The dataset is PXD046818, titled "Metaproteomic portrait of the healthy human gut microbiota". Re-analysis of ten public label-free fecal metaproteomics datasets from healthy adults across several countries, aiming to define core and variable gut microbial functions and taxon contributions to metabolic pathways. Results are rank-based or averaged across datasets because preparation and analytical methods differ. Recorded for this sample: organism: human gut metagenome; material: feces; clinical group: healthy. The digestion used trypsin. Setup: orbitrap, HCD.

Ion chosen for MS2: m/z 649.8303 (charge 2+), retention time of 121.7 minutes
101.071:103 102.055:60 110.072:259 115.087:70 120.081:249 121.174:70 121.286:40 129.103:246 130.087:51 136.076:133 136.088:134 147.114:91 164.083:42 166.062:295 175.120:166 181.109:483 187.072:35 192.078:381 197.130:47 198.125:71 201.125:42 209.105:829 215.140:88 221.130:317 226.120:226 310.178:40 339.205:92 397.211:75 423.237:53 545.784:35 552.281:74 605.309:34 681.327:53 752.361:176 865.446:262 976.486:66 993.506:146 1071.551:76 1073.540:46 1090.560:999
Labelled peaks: 101.071 = Q immonium | 102.055 = E immonium | 110.072 = H immonium | 120.081 = F immonium | 175.120 = y1 | 181.109 = a2 | 198.125 = internal PQ-CO | 209.105 = b2 | 226.120 = internal PQ | 339.205 = internal PQL | 423.237 = y3 | 545.784 = y9++ | 552.281 = y4 | 605.309 = y10-H2O++ | 681.327 = y5 | 752.361 = y6 | 865.446 = y7 | 976.486 = y8-NH3 | 993.506 = y8 | 1073.540 = y9-NH3 | 1090.560 = y9
Likeliest peptide: AHPQLAEEFTR [0.99]
Molecular formula: C57H87N17O18 | Error: +3.5 ppm | Bonds covered: 8 of 10 | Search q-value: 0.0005 | Observed mass: 1297.646 Da | Order not shown by the fragments: A1-H2, F9-T10